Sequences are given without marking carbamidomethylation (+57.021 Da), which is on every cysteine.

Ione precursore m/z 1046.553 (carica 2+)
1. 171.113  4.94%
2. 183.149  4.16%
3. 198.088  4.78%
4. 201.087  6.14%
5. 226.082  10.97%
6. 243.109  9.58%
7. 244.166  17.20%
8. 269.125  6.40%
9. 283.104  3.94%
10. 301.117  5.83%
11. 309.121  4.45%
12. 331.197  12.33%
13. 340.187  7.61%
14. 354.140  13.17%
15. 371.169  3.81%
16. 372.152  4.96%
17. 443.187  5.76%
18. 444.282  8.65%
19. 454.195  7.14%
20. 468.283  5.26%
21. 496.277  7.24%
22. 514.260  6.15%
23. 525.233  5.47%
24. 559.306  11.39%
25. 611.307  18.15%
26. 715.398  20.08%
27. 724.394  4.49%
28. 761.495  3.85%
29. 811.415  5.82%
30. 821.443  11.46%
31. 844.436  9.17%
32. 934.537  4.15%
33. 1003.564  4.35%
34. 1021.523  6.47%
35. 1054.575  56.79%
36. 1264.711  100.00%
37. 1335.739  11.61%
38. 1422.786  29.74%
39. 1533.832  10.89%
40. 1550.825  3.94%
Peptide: VAENGAQSAPLPLEGVDISPK - confident
Mods: none | Chemical formula: C91H150N24O32 | Share of listed intensity explained: 73% | Bonds covered: 12 of 20 | Order not fixed by the main ion series: V1-A2, E3-A6, P10-L11, P12-L13, G15-V16, P20-K21
Annotated peaks: 171.113 = b2; 201.087 = int(AE); 243.109 = int(NGA); 244.166 = y2; 331.197 = y3; 340.187 = int(PLE); 371.169 = int(NGAQ); 372.152 = int(AENG); 444.282 = y4; 454.195 = b5-NH3; 496.277 = int(PLEGV); 525.233 = b6-NH3; 559.306 = y5; 715.398 = y7; 844.436 = y8; 1054.575 = y10; 1264.711 = y12; 1335.739 = y13; 1422.786 = y14; 1533.832 = y15-NH3; 1550.825 = y15

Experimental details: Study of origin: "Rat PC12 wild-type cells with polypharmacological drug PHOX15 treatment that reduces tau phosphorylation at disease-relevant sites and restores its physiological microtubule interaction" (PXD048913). The sample was taken from Rattus norvegicus. Digestion protease: trypsin. Acquisition was done on Q Exactive.